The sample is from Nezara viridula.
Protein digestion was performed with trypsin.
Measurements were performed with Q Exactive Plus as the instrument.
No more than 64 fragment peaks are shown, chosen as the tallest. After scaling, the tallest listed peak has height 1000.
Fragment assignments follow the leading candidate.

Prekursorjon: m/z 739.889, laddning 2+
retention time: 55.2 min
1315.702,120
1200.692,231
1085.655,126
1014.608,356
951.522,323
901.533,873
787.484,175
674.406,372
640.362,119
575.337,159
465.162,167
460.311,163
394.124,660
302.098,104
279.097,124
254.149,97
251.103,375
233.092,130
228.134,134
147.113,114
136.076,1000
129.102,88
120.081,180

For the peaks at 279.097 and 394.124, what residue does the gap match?
The gap comes to 115.027. The residue that fits is aspartate (D), residue mass 115.027.

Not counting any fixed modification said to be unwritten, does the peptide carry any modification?
The answer is no.

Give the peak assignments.
imm Y (136.076), y8 (901.533), b3 (394.124), a2 (251.103), y6 (674.406), y9 (1014.608), y11 (1200.692), y7 (787.484), b4 (465.162), y4 (460.311), y5 (575.337), LN internal (228.134), y10 (1085.655), b2 (279.097), y12 (1315.702), y1 (147.113), DDA internal (302.098), y1-H2O (129.102)

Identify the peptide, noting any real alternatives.
YDDALNLVDSIIK
How sure: 0.99